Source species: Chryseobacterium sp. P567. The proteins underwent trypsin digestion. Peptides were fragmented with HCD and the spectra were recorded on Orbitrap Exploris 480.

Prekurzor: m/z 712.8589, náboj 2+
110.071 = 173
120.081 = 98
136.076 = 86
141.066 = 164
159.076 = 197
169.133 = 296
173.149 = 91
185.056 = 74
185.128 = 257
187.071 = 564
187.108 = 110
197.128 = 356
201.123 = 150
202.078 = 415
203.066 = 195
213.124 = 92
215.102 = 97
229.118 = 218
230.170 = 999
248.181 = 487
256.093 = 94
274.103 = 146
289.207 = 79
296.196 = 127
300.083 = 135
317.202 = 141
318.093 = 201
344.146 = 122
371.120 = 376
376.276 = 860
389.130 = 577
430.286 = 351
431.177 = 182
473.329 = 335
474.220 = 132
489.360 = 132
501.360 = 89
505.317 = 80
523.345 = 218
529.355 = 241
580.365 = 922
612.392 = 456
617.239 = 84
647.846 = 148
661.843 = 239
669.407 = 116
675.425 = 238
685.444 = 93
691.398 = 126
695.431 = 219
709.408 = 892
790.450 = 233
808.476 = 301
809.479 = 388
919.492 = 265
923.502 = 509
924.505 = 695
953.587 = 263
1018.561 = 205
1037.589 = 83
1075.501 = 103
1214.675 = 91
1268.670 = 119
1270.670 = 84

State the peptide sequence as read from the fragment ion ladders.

Precursor m/z = 712.8589, charge = 2+, neutral mass = 1423.703 Da.

Stepping through the y ions from the C-terminus, beginning from water plus a proton (19.018):
y1 376.276: +357.258 = K(+229.16)
y2 523.345: +147.069 = F
y3 580.365: +57.020 = G
y4 709.408: +129.043 = E
y5 808.476: +99.068 = V
y6 923.502: +115.026 = D
Delta mass, final y ion to intact peptide (MH+): 501.21 = a stretch of undetermined residues

Reading from the N-terminal end, the b series starts at a proton (1.007):
b? 187.071: +186.064 = a gap consistent with W, or A + D, or E + G
b? 274.103: +87.032 = S
b? 389.130: +115.027 = D
b? 617.239: +228.109 = a gap consistent with D + L/I, or E + V, or M + P

Between the cleavages of b 389.130 and y 923.502, by the precursor mass: 113.09 = L/I

Putting the steps together: <gap 186.064>SDLDVEGFK[TMT6plex]. This is not a full sequence. I and L are not distinguished.

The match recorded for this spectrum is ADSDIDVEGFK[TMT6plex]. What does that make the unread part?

The gap of 186.064 is AD, calculated 186.064.
Its calculated mass is 1423.703 Da, and the precursor gives 1423.703.

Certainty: 99%
Fragment matches:
120.081 immonium F
159.076 a2
187.071 b2
230.170 tag ion
256.093 b3-H2O
274.103 b3
300.083 internal-DSD-H2O
318.093 internal-DSD
344.146 internal-DID
371.120 b4-H2O
376.276 y1
389.130 b4
431.177 internal-DSDI
523.345 y2
580.365 y3
617.239 b6
691.398 y4-H2O
709.408 y4
808.476 y5
923.502 y6